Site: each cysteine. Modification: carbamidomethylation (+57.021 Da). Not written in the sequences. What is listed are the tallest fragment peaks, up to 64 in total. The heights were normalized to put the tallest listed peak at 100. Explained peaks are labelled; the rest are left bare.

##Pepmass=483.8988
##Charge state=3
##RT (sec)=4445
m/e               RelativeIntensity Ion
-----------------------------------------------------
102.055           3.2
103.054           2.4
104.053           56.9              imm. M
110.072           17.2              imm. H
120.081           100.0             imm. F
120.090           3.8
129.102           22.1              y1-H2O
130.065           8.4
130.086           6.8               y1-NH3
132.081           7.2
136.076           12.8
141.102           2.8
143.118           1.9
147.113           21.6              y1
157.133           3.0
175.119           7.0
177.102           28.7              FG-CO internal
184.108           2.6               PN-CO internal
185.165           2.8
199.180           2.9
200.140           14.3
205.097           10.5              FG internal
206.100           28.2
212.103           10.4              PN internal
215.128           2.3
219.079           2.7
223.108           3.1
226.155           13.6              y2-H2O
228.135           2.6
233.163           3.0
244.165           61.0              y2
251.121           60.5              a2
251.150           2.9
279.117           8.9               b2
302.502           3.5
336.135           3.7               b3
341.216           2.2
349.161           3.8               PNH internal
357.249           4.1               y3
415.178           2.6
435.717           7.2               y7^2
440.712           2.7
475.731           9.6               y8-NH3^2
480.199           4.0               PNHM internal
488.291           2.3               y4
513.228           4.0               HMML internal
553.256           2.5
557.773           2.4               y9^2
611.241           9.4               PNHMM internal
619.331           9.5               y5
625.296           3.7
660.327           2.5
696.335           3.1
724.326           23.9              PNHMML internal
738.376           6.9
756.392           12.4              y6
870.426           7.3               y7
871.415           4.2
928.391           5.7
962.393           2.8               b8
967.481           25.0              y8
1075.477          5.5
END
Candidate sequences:
#1 MFGFPNHMMLPK (prob. 0.99)
Precursor mass error: -1.5 ppm
Intensity explained: 77%
Bonds covered: 10 of 11
Observed mass: 1448.675 Da

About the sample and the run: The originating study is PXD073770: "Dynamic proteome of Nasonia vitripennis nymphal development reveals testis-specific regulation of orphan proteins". The sample is from Nasonia vitripennis. For digestion, trypsin was used. The measurements were made on Q Exactive HF.